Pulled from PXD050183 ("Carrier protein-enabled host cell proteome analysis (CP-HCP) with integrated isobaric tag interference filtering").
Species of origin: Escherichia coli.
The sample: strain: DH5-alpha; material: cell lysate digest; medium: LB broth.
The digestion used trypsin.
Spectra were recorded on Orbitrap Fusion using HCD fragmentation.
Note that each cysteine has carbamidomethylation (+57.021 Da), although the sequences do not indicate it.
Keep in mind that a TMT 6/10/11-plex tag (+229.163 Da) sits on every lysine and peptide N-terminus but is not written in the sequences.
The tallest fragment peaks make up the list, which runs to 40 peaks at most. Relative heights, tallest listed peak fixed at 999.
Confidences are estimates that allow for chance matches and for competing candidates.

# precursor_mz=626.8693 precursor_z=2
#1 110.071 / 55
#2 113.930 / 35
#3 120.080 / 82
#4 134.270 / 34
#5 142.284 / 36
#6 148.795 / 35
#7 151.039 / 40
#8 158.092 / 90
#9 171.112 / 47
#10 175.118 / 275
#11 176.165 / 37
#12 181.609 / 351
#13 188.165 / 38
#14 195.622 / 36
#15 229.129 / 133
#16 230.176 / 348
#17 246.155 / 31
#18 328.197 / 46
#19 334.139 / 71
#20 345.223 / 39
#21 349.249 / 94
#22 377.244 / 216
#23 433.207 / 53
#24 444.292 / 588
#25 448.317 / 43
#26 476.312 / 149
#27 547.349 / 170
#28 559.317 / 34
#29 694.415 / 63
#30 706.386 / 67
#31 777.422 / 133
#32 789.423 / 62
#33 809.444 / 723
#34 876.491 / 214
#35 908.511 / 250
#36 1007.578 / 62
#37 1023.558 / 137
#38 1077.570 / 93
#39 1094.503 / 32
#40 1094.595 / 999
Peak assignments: 175.118 is y1 +R, 246.155 is y2 +A, 345.223 is y3 +V, 444.292 is y4 +V, 559.317 is y5 +D, 706.386 is y6 +F, 777.422 is y7 +A, 876.491 is y8 +V, 377.244 is b1 +F, 476.312 is b2 +V, 547.349 is b3 +A, 694.415 is b4 +F, 809.444 is b5 +D, 908.511 is b6 +V, 1007.578 is b7 +V, 158.092 is y1-17, 229.129 is y2-17, 328.197 is y3-17, 448.317 is a2, 171.112 is int. VA, 334.139 is int. AFD, 433.207 is int. VAFD, 120.080 is immonium F
Best hit: FVAFDVVAR
Match probability: 99%
Mods: only the fixed ones
Calculated monoisotopic mass: 1251.7178 Da
Backbone bonds with an ion: 8 of 8
Species: Escherichia coli
Observed mass: 1251.724 Da
Termini: one end was not made by the enzyme